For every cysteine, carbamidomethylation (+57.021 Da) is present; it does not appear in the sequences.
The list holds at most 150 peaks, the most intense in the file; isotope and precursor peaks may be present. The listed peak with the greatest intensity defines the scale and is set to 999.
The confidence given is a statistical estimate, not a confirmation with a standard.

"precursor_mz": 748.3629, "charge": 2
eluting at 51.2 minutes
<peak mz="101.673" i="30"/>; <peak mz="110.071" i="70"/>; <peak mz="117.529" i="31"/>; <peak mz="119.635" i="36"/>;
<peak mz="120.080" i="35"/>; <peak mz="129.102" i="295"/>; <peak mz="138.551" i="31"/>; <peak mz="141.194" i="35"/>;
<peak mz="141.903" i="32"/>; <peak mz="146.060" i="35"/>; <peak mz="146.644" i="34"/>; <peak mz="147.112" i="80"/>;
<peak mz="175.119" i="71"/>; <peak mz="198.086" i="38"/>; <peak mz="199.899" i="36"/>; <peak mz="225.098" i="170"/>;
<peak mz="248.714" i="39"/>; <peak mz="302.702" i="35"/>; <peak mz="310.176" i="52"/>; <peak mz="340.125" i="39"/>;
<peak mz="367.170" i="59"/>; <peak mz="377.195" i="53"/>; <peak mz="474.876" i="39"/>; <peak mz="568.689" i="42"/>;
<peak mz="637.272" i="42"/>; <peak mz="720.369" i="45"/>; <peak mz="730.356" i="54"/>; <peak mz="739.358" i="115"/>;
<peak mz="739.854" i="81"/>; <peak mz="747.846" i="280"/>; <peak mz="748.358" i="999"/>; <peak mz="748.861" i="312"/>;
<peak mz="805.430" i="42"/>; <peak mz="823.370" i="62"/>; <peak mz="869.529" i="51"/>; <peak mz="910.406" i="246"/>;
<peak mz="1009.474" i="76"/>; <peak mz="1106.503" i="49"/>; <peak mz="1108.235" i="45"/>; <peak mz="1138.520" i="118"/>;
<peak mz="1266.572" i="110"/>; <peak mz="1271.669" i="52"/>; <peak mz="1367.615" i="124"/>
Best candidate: KTQEVSSVMEMAR
Confidence in the match: almost certain
Error: -3.9 ppm; Cleavages seen: 9 of 12; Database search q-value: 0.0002; From protein: V-SNARE coiled-coil homology domain-containing protein (AXG93_4776s1060, A0A176VS82); Protein positions: 1086-1098; Organism: Marchantia polymorpha; Order not fixed by the main ion series: S7-V8, M9-E10, M11-A12
Fragment assignments:
| m/z | ion |
|---|---|
| 175.119 | y1 |
| 377.195 | y3 |
| 637.272 | y5 |
| 739.358 | precursor-H2O(2+) |
| 739.854 | precursor-H2O(2+) isotope |
| 748.358 | precursor(2+) |
| 748.861 | precursor(2+) isotope |
| 823.370 | y7 |
| 910.406 | y8 |
| 1009.474 | y9 |
| 1138.520 | y10 |
| 1266.572 | y11 |
| 1367.615 | y12 |

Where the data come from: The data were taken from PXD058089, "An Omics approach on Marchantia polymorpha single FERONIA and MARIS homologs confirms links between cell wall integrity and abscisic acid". Organism(s): Marchantia polymorpha. Experimental condition: run type: fraction series; material: thallus with rhizoids; pooled conditions: Tak-1, Tak-2, Mpfer-1, Mpmri-1; extract: strong cation exchange fractionation; fraction: SCX fraction 8. The enzyme used for digestion was trypsin. Instrument used: Q Exactive Plus. Fragmentation used: HCD.